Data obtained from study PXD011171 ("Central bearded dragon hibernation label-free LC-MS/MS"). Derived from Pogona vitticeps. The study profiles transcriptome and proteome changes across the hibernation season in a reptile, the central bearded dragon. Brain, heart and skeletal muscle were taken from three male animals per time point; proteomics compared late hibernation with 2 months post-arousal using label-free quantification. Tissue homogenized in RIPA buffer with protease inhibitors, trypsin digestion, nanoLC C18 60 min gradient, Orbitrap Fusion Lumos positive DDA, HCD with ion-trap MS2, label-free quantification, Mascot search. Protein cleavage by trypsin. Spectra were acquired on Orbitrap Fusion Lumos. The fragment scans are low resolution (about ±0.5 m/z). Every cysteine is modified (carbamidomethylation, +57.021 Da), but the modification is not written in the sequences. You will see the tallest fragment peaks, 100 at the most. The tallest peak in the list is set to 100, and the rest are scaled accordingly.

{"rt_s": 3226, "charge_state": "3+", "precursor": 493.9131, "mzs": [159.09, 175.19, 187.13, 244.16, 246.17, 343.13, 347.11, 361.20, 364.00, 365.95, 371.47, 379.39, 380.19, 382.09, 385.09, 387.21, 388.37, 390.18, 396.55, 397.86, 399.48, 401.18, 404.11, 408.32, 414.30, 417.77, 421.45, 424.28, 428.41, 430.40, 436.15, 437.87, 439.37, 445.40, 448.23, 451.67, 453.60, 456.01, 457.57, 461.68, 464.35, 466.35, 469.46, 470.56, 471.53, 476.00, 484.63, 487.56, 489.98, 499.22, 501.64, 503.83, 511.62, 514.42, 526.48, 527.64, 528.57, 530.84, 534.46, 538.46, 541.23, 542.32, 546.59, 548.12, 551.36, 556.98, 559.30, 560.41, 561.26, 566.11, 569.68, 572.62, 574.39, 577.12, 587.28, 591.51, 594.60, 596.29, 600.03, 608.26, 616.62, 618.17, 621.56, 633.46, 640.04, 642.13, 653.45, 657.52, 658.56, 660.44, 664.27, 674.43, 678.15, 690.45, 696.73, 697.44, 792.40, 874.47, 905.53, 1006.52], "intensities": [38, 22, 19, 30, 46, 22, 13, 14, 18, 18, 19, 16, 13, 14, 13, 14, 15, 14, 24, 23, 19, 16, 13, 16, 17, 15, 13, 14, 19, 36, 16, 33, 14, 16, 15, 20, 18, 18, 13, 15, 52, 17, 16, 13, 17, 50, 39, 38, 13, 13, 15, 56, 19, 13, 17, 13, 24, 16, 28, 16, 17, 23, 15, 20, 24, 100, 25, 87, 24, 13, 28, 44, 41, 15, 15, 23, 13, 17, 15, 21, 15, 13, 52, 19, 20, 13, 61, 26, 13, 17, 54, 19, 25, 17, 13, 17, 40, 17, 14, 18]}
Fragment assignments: 159.09 -> imm(W), 175.19 -> y1 or b2, 246.17 -> y2, 343.13 -> b3-18 or y3-18, 361.20 -> y3 or b3, 503.83 -> y9^2, 560.41 -> y10^2 or b10^2, 653.45 -> y11^2 or b12^2, 664.27 -> y6, 792.40 -> y7, 905.53 -> y8, 1006.52 -> y9
Rank 1: SSWLTLKGDMDAR
Estimated confidence: 99%
Mods: none
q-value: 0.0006
Neutral mass: 1478.717 Da
Stretches of unproven order: S1-L4, G8-D11, A12-R13